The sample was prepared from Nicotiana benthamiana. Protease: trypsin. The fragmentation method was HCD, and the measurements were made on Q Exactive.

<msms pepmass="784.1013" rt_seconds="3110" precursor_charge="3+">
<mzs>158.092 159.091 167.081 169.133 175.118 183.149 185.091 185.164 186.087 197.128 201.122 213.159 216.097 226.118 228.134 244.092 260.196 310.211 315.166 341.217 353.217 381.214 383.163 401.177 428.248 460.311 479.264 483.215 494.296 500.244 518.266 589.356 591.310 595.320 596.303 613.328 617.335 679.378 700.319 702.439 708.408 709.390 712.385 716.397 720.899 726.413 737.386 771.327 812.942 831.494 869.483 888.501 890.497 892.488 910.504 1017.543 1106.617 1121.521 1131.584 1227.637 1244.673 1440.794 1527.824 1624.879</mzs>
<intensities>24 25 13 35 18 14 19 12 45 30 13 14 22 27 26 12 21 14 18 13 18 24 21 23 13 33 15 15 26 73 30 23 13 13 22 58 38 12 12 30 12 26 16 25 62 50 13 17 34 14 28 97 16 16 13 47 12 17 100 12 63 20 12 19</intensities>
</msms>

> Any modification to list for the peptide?
Modifications to report: none.

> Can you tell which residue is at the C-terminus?
K (lysine).

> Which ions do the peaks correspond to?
{"y2 +LK": 260.20, "y4 +SL": 460.31, "y5 +E": 589.36, "y6 +L": 702.44, "y8 +GE": 888.50, "y9 +E": 1017.54, "y10 +N": 1131.58, "y11 +L": 1244.67, "y13 +PV": 1440.79, "y13²⁺": 720.90, "y14 +S": 1527.82, "y15 +P": 1624.88, "y15²⁺": 812.94, "y16²⁺ +L": 869.48, "b2 +NA": 186.09, "b4 +SQ": 401.18, "b5 +V": 500.24, "b6 +I": 613.33, "b7 +L": 726.41, "b9 +PS": 910.50, "b11 +PV": 1106.62, "y11-NH3": 1227.64, "y13-NH3²⁺": 712.39, "b4-H2O": 383.16, "b5-NH3": 483.22, "b6-H2O": 595.32, "b6-NH3": 596.30, "b7-H2O": 708.41, "b7-NH3": 709.39, "b9-H2O": 892.49, "a2": 158.09, "int. PS-H2O": 167.08, "int. PV-CO": 169.13, "int. PS": 185.09, "int. VI-CO": 185.16, "int. PV": 197.13, "int. SL": 201.12, "int. VI": 213.16, "int. SQ": 216.10, "int. QV": 228.13, "int. NE": 244.09, "int. PVL": 310.21, "int. SQV": 315.17, "int. QVI": 341.22, "int. PSPV": 381.21, "int. SQVI": 428.25, "int. PSPVL": 494.30}

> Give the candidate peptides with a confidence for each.
NASQVILPSPVLNEGELESLLK
How sure: 99%
Next best: none found

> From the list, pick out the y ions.
y2, y4, y5, y6, y8, y9, y10, y11, y13, y14, y15 and y16.

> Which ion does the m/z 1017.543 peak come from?
m/z 1017.543 represents y9, namely the last 9 residues (EGELESLLK), charge 1+.